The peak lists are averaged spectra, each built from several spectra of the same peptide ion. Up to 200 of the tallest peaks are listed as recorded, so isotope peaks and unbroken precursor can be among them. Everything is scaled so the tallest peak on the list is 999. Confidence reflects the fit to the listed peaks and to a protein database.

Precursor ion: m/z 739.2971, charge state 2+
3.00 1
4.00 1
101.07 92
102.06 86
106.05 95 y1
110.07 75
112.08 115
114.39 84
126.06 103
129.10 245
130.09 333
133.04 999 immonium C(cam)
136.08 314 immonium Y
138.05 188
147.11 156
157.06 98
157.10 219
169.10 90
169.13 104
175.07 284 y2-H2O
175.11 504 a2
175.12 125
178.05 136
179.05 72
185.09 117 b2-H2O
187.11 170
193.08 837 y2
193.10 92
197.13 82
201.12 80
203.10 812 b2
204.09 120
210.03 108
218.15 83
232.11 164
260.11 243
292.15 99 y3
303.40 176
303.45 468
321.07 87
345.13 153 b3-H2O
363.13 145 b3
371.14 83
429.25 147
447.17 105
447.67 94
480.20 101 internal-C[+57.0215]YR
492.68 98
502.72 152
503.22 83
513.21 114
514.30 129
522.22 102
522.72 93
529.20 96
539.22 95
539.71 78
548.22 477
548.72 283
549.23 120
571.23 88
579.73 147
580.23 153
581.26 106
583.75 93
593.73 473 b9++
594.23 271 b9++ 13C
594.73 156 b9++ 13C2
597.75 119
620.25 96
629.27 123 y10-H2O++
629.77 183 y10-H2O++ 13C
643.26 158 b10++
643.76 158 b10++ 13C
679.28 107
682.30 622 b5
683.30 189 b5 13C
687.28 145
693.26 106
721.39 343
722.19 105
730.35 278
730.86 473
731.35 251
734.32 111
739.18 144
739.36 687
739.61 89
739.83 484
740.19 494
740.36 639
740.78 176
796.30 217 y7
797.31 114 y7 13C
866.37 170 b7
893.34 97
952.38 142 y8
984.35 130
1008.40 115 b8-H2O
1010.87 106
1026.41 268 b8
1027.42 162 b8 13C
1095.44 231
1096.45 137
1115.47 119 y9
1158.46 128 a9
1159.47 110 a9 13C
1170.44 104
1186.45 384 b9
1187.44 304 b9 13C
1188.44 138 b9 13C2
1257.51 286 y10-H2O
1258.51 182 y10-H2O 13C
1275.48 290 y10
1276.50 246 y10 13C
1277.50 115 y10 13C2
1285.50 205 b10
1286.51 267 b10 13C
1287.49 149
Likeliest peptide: TTC[+57.0215]YRPSC[+57.0215]C[+57.0215]VSS
Estimated confidence: secure, 99%
Modified residues: carbamidomethylation on C3, carbamidomethylation on C8 and carbamidomethylation on C9
Calculated monoisotopic mass: 1476.5796 Da
Intensity explained: 45%
Order taken from the database: P6-S7

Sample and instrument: The biological material was derived from Escherichia coli. The fragments were produced by HCD.